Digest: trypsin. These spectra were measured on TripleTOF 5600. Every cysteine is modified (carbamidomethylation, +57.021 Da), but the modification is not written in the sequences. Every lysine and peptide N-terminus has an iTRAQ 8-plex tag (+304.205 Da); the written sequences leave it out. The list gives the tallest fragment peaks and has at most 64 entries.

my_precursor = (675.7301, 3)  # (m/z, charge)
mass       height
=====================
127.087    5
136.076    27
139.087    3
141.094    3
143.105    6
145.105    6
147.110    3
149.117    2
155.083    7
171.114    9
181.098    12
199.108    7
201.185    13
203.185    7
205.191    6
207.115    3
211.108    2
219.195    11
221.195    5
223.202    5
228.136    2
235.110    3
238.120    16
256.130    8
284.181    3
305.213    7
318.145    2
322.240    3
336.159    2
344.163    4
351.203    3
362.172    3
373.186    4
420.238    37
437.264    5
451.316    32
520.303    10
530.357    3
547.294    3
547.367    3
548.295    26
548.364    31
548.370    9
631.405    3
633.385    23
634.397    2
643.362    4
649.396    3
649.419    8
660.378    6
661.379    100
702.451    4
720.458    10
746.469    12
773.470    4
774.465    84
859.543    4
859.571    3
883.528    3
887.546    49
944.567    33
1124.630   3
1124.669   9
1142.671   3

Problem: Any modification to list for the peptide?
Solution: No, none to report.

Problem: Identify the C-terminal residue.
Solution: Lysine, K.

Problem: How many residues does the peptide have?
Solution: The peptide is 13 residues long.

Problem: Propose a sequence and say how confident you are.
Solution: DQLLLGPTYATPK, 99%

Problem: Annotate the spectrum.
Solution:
ion	m/z
y1	451.32
y2	548.37
y3	649.42
y4	720.46
y5	883.53
b1	420.24
b2	548.30
b3	661.38
b4	774.47
b5	887.55
b6	944.57
b8	1142.67
y2-H2O	530.36
y3-H2O	631.41
y4-H2O	702.45
b3-H2O	643.36
b8-H2O	1124.67
a2	520.30
a3	633.39
a4	746.47
internal GP-CO	127.09
internal GP	155.08
internal LG	171.11
internal PT-H2O	181.10
internal PT	199.11
internal GPT-H2O	238.12
internal GPT	256.13
internal PTY	362.17
imm. Y	136.08
cleaved tag	305.21

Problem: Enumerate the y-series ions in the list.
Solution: y1, y2, y3, y4 and y5.

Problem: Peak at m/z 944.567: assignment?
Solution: Assignment for m/z 944.567: b6, i.e. the first 6 residues (DQLLLG), charge 1+.

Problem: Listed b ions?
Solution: b1, b2, b3, b4, b5, b6 and b8.

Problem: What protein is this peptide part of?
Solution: Trifunctional enzyme subunit beta, mitochondrial (HADHB, A0ABI7XL76), residues 384 to 396.